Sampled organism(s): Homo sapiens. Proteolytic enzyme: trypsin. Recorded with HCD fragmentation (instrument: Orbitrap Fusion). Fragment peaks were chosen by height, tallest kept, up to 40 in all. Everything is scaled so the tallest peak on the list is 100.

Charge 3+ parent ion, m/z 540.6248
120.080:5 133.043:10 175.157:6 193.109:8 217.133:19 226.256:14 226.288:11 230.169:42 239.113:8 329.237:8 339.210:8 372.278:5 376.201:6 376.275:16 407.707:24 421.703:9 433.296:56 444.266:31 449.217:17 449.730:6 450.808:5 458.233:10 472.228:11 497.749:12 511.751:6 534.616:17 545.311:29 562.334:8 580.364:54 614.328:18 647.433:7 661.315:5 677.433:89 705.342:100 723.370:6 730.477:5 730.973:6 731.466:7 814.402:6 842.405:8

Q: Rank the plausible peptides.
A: [TMT6plex]-VDTC[Carbamidomethyl]HTPFGK[TMT6plex]
Confidence in the match: 99%

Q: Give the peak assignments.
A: 705.342: b4 | 433.296: y2 | 580.364: y3 | 230.169: whole tag | 444.266: b2 | 545.311: b3 | 534.616: prec-H2O+++ | 376.275: y1 | 472.228: b6++ | 133.043: imm(C(cam)) | 421.703: b5++ | 842.405: b5 | 339.210: y4++ | 329.237: b1 | 239.113: internal-HT | 814.402: a5 | 511.751: b7-H2O++ | 120.080: imm(F)